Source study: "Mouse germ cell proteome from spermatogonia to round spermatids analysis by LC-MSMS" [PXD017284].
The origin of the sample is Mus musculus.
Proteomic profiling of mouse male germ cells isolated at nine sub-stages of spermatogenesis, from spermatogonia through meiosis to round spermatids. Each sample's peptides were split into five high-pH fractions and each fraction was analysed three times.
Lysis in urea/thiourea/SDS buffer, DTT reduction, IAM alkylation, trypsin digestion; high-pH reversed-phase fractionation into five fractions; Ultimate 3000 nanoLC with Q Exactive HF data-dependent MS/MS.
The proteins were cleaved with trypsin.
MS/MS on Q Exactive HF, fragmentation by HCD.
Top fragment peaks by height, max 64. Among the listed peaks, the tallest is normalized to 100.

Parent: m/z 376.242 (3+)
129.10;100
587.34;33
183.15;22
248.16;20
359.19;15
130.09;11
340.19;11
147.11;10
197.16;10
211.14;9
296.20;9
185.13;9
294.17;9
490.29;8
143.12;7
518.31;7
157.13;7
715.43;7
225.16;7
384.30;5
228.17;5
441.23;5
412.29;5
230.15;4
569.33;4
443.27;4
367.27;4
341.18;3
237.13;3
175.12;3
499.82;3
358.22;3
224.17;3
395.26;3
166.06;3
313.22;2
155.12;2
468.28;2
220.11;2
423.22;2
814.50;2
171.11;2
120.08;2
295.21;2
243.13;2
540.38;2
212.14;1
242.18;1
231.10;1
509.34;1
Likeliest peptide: KLAVKPIETK
Estimated probability: 0.99
Lower-ranked matches: nothing close
Modified residues: none
Bonds covered: 8 of 9
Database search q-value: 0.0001
Taxon: Mus musculus
Measured neutral mass: 1125.704 Da
Interpreted peaks:
147.11	y1
248.16	y2
490.29	y4
587.34	y5
294.17	y5²⁺
715.43	y6
358.22	y6²⁺
814.50	y7
443.27	y8²⁺
499.82	y9²⁺
242.18	b2
313.22	b3
412.29	b4
540.38	b5
129.10	y1-H2O
130.09	y1-NH3
230.15	y2-H2O
359.19	y3-H2O
237.13	y4-NH3²⁺
569.33	y5-H2O
224.17	b2-H2O
225.16	b2-NH3
295.21	b3-H2O
296.20	b3-NH3
395.26	b4-NH3
384.30	a4
143.12	internal-AV-CO
157.13	internal-LA-CO
171.11	internal-AV
183.15	internal-PI-CO
185.13	internal-LA
211.14	internal-PI
228.17	internal-VK
231.10	internal-ET
243.13	internal-IE
340.19	internal-PIE
441.23	internal-PIET
468.28	internal-KPIE